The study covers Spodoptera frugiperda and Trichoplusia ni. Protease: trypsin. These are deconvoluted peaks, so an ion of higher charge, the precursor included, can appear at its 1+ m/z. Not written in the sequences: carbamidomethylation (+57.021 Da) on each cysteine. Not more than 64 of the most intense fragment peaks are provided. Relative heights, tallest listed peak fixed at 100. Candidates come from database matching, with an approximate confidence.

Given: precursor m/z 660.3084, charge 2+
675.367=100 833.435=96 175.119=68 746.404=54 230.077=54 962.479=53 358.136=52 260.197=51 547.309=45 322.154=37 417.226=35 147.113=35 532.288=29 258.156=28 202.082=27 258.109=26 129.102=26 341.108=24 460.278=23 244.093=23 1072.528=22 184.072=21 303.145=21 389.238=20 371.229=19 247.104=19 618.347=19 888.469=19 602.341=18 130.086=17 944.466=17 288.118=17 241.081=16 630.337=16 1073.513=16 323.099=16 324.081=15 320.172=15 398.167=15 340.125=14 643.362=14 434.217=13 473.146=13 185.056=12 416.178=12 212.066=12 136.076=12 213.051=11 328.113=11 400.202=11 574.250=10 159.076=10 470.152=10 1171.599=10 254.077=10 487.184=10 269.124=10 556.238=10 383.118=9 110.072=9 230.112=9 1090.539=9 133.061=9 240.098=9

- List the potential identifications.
  NDQESAGASAELK
Certainty: confident, 99%

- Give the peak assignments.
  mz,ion
147.113,y1
260.197,y2
389.238,y3
460.278,y4
547.309,y5
618.347,y6
675.367,y7
746.404,y8
833.435,y9
417.226,y9 2+
962.479,y10
1090.539,y11
230.077,b2
358.136,b3
487.184,b4
129.102,y1-H2O
130.086,y1-NH3
371.229,y3-H2O
944.466,y10-H2O
1072.528,y11-H2O
1073.513,y11-NH3
212.066,b2-H2O
213.051,b2-NH3
340.125,b3-H2O
341.108,b3-NH3
470.152,b4-NH3
202.082,a2
159.076,int(SA)
230.112,int(ASA)
240.098,int(QE-H2O)
244.093,int(DQ)
258.109,int(QE)
288.118,int(ESA)
416.178,int(QESA)

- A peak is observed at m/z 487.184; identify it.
  The peak at m/z 487.184 is b4: the first 4 residues (NDQE), charge 1+.

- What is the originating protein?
  Cell adhesion molecule Dscam2 isoform X1 (LOC118265174, A0A9R0EA21, Spodoptera frugiperda), residues 407 to 419; number of other genes with the same peptide: 2.